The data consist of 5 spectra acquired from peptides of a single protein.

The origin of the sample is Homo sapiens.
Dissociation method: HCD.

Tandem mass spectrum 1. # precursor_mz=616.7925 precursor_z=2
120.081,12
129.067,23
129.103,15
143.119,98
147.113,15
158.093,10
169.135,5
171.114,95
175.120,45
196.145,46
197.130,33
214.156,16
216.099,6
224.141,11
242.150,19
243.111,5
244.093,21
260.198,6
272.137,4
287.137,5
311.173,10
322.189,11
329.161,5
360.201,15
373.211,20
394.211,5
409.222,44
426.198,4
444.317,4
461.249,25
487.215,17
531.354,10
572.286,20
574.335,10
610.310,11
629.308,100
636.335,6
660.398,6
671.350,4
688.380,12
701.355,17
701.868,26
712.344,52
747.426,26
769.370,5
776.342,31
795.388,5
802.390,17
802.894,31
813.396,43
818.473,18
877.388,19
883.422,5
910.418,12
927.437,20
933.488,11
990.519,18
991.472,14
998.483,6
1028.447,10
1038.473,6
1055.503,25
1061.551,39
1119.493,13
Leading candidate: LGANTM(ox)GYSFR
Probability correct: 0.99
What each peak is:
629.308	y5
143.119	a2
171.114	b2
712.344	y6-64
175.120	y1
409.222	y3
813.396	y7-64
776.342	y6
1055.503	y10-64
129.067	internal GA
572.286	y4
927.437	y8-64
242.150	b3
877.388	y7
487.215	y8-18^2
214.156	a3
1119.493	y10
120.081	immonium F
224.141	b3-18
322.189	y2
158.093	y1-17
216.099	internal NT
287.137	internal ANT
243.111	internal GAN

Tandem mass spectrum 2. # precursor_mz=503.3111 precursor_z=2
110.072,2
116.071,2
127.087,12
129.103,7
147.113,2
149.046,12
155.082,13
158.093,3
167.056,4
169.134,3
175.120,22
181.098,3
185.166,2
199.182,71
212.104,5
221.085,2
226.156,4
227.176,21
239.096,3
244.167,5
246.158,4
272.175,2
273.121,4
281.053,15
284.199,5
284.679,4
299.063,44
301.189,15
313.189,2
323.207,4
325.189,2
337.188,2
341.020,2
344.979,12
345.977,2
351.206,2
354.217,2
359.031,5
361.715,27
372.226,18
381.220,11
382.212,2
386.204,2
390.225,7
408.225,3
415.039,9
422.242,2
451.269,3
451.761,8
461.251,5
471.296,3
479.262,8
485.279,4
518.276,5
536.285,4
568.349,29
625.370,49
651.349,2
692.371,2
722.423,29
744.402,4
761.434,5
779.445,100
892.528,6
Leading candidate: LLGPGPVAGPK
Probability correct: 0.99
What each peak is:
779.445	y9
199.182	a2
625.370	y7
568.349	y6
722.423	y8
361.715	y8^2
227.176	b2
372.226	y4
301.189	y3
155.082	internal GP
127.087	internal GP-28
479.262	internal PGPVAG
390.225	y9^2
129.103	y1-18
892.528	y10
244.167	y2
212.104	internal GPG
284.199	b3
226.156	y2-18
284.679	y6^2
471.296	y5
351.206	internal PGPV
147.113	y1
422.242	internal PGPVA
354.217	y4-18
313.189	y7^2
325.189	internal LGPG

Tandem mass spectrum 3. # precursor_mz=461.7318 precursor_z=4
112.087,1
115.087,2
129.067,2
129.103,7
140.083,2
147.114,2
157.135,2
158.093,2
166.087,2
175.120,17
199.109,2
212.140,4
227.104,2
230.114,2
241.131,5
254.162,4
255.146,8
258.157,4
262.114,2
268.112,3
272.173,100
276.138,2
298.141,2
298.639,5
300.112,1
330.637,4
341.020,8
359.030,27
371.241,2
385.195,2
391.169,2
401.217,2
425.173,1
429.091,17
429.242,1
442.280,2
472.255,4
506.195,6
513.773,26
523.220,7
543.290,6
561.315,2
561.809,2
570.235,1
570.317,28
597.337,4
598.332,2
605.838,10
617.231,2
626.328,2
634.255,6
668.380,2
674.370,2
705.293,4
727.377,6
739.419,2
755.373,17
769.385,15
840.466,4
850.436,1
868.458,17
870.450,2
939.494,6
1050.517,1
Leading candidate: M(ox)KDDQALTRPEAAEPR
Probability correct: 0.99
What each peak is:
272.173	y2
570.317	y10^2
513.773	y9^2
175.120	y1
769.385	y7
605.838	y11^2
255.146	y2-17
543.290	y5
727.377	y13^2
634.255	b5
506.195	b4
254.162	y2-18
472.255	y4
705.293	b6
258.157	internal TR
212.140	b2-64
276.138	b2
227.104	internal PE
158.093	y1-17
561.809	y10-17^2
371.241	internal LTR
442.280	internal ALTR
385.195	y7^2
617.231	b5-17
391.169	b3
401.217	y3
298.141	internal PEA
199.109	internal PE-28
561.315	y10-18^2
112.087	immonium R-17

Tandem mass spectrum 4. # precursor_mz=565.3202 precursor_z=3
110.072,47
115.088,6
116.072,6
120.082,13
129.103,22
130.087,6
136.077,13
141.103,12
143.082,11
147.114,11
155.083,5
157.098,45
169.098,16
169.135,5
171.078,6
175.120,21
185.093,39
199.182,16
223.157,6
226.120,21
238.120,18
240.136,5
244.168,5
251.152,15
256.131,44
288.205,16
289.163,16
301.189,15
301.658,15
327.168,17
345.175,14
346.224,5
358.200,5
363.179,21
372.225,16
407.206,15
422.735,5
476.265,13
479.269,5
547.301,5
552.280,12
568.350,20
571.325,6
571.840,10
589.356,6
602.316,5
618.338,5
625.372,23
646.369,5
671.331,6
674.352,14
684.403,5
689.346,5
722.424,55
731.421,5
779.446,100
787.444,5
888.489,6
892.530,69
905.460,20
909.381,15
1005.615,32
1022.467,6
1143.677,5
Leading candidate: SPAAPQHLLGPGPVAGPK
Probability correct: 0.99
What each peak is:
779.446	y9
892.530	y10
722.424	y8
110.072	immonium H
157.098	a2
256.131	b3
185.093	b2
1005.615	y11
625.372	y7
129.103	y1-18
363.179	internal PQH
226.120	internal PQ
568.350	y6
238.120	b3-18
327.168	b4
372.225	y4
169.098	internal PA
301.189	y3
251.152	internal HL
345.175	b7^2
476.265	internal PQHL
552.280	b6
141.103	internal PA-28
143.082	internal AA
147.114	y1
571.840	y12^2
115.088	internal AA-28
223.157	internal HL-28
130.087	y1-17
671.331	b7-18
684.403	y14^2
240.136	internal PAA
155.083	internal GP
689.346	b7
646.369	internal PQHLLG
244.168	y2

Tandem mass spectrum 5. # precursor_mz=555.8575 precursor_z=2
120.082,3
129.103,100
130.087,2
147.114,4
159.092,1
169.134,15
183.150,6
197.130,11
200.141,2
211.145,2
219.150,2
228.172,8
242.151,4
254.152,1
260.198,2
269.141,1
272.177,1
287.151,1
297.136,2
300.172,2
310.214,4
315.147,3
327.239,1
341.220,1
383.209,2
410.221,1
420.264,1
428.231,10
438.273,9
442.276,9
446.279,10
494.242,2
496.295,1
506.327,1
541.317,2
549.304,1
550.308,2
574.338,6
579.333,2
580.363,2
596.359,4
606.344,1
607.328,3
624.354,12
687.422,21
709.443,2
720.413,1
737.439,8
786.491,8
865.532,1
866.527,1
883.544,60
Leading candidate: VKPVIQWLK
Probability correct: 0.99
What each peak is:
129.103	y1-18
883.544	y7
687.422	y5
624.354	internal PVIQW
446.279	y3
428.231	internal IQW
438.273	internal PVIQ
442.276	y7^2
786.491	y6
228.172	b2
737.439	internal PVIQWL
574.338	y4
310.214	internal PVI
147.114	y1
130.087	y1-17
260.198	y2
541.317	internal IQWL
211.145	b2-17
341.220	internal VIQ
506.327	y8^2
159.092	immonium W

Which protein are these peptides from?
Fibroblast growth factor receptor-like 1 (FGFRL1, Q8N441).

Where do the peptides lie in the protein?
MKDDQALTRPEAAEPR (185-200), VKPVIQWLK (274-282), LGANTMGYSFR (339-349), SPAAPQHLLGPGPVAGPK (452-469), LLGPGPVAGPK (459-469).

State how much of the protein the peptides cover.
54 of the 504 residues, or 11%.